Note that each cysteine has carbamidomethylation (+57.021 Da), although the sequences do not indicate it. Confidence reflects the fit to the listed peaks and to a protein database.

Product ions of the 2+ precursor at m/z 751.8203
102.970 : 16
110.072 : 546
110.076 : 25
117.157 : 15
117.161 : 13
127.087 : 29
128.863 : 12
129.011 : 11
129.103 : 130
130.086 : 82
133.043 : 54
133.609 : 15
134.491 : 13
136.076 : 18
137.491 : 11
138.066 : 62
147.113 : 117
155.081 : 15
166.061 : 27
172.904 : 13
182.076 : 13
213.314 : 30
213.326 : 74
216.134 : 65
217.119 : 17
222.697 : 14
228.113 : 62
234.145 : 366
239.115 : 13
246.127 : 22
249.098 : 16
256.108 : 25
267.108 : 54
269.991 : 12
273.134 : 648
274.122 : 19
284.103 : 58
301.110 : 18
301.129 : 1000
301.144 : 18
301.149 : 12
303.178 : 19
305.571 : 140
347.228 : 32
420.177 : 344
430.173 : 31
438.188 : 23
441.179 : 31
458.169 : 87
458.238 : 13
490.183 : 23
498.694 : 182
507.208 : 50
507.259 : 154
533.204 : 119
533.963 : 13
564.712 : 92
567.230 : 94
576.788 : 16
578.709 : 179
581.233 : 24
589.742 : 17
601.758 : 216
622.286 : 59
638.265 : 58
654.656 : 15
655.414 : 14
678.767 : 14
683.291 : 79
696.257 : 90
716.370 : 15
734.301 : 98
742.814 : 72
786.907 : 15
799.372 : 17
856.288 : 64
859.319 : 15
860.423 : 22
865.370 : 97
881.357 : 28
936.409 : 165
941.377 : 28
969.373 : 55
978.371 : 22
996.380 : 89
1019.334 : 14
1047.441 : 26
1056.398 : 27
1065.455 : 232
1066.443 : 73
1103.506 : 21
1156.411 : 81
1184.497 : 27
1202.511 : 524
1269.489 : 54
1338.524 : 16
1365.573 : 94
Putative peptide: HYHEANEDCISK
Assignment confidence: 99%
Not ruled out: -
Calculated mass: 1501.6256 Da; Mass error: +0.3 ppm; Bond coverage: 10 of 11; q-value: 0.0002; From protein: C-type lectin domain family 3 member A (Clec3a, Q9EPW4); Protein positions: 87-98; Taxon: Mus musculus; Observed mass: 1501.626 Da
Labelled peaks: imm(H) (110.072); y1-H2O (129.103); y1-NH3 (130.086); imm(C(cam)) (133.043); imm(Y) (136.076); y1 (147.113); y2-H2O (216.134); y2-NH3 (217.119); y2 (234.145); HE-CO internal (239.115); CI-CO internal (246.127); HE-H2O internal (249.098); HE internal (267.108); a2 (273.134); CI internal (274.122); b2 (301.129); y3 (347.228); b3-H2O (420.177); YHE internal (430.173); b3 (438.188); b7(2+) (441.179); b8-NH3(2+) (490.183); b8(2+) (498.694); y4 (507.259); b4 (567.230); b9(2+) (578.709); y10(2+) (601.758); y5 (622.286); b5 (638.265); b11(2+) (678.767); y11(2+) (683.291); b6-H2O (734.301); p-H2O(2+) (742.814); y7 (865.370); b7 (881.357); y8 (936.409); b8-H2O (978.371); b8 (996.380); y9-H2O (1047.441); y9 (1065.455); b9 (1156.411); y10-H2O (1184.497); y10 (1202.511); b10 (1269.489); b11-H2O (1338.524); y11 (1365.573)

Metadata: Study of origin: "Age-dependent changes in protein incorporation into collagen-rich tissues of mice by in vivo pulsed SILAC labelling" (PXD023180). Taxon: Mus musculus. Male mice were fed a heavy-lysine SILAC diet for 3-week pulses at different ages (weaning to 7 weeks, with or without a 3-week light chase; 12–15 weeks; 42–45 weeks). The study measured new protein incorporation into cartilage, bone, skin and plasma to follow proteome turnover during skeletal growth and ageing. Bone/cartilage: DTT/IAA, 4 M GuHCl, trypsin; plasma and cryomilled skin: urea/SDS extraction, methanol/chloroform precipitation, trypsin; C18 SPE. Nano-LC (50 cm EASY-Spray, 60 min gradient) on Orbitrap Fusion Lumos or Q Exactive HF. Conditions of this sample: treatment: pulsed SILAC heavy lysine diet. The protease used was trypsin. The fragments were produced by HCD.